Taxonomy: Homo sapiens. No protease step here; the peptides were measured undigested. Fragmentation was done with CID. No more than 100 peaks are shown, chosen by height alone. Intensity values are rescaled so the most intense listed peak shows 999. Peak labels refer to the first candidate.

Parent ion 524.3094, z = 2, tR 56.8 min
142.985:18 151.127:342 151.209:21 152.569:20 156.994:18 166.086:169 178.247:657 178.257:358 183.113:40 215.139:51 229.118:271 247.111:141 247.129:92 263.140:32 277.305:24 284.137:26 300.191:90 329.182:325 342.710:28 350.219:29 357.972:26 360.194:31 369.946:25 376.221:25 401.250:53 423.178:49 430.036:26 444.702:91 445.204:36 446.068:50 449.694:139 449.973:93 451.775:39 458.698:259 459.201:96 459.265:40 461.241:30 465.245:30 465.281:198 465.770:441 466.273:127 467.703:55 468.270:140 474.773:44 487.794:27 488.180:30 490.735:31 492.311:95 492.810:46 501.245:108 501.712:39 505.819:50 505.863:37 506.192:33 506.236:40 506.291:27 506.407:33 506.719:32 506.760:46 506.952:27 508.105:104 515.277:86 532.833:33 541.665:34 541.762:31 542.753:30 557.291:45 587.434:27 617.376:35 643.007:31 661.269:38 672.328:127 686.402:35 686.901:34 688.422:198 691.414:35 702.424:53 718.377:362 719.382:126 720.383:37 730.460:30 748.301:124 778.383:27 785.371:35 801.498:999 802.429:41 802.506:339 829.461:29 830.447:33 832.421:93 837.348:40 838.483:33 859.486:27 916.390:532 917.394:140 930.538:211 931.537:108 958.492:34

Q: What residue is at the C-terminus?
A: Valine, written V.

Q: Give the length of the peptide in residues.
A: Its length is 9 residues.

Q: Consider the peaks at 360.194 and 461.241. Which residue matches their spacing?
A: The observed gap, 101.047, agrees with the residue mass of threonine (T), 101.048.

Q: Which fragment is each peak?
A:
247.129: y2 +EV
688.422: y6
474.773: y8^2 +M(ox)I
247.111: b2 +VM(ox)
360.194: b3 +I
461.241: b4 +T
702.424: b6 +KL
801.498: b7 +V
401.250: b7^2
930.538: b8 +E
465.770: b8^2
229.118: y2-H2O
183.113: b2-CH4SO
342.710: b6-H2O^2
492.311: precursor-CH4SO^2
466.273: b8^2 iso1
492.810: precursor-CH4SO^2 iso1
802.506: b7 iso1
931.537: b8 iso1

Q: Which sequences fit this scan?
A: VM(ox)ITKLVEV - 99%

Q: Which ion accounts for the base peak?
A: At m/z 801.498: b7, corresponding to the first 7 residues (VMITKLV), charge 1+.